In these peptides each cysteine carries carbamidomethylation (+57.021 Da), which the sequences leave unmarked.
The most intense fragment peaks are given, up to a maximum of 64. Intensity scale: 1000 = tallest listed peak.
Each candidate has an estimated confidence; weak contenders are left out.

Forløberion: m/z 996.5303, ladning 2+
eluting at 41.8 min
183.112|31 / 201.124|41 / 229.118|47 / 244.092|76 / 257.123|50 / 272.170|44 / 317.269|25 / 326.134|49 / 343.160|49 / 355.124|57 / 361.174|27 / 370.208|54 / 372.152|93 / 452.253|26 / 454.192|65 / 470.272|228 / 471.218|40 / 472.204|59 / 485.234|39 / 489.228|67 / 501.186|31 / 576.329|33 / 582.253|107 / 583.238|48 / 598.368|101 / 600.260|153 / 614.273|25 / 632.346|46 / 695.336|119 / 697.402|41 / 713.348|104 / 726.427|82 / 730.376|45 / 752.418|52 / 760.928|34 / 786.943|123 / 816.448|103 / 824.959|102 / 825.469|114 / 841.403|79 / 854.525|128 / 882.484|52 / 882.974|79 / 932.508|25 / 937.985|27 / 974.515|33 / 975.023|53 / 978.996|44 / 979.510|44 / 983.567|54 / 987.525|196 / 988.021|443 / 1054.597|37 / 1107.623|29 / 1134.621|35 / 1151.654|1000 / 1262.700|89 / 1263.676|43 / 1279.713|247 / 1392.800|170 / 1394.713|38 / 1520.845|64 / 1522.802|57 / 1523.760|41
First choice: EVDQQLQPAEKQKPTPR
Chance of being right: 99%
Could also be: none found
Theoretical neutral mass: 1991.0436 Da | Matched intensity: 82% | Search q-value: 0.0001 | Organism: Trypanosoma cruzi | Residues whose order the peaks leave open: E1-V2, P14-T15, P16-R17
Marked peaks: 201.124: a2, 229.118: b2, 244.092: DQ internal, 257.123: QQ internal, 272.170: y2, 326.134: b3-H2O, 343.160: VDQ internal, 370.208: QQL internal, 372.152: DQQ internal, 452.253: y4-H2O, 454.192: b4-H2O, 470.272: y4, 471.218: VDQQ internal, 472.204: b4, 485.234: DQQL internal, 576.329: y10²⁺, 582.253: b5-H2O, 583.238: b5-NH3, 598.368: y5, 600.260: b5, 695.336: b6-H2O, 713.348: b6, 726.427: y6, 752.418: y13-NH3²⁺, 760.928: y13²⁺, 816.448: y14-NH3²⁺, 824.959: y14²⁺, 841.403: b7, 854.525: y7, 882.484: y15²⁺, 983.567: y8, 987.525: p-H2O²⁺, 988.021: p-NH3²⁺, 1054.597: y9, 1134.621: y10-NH3, 1151.654: y10, 1262.700: y11-NH3, 1279.713: y11, 1392.800: y12, 1394.713: b12, 1520.845: y13, 1522.802: b13

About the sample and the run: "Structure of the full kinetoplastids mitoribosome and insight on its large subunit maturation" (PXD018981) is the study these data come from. Species listed for the study: Leishmania tarentolae and Trypanosoma cruzi cruzi. The protease used was trypsin. MS instrument: Q Exactive.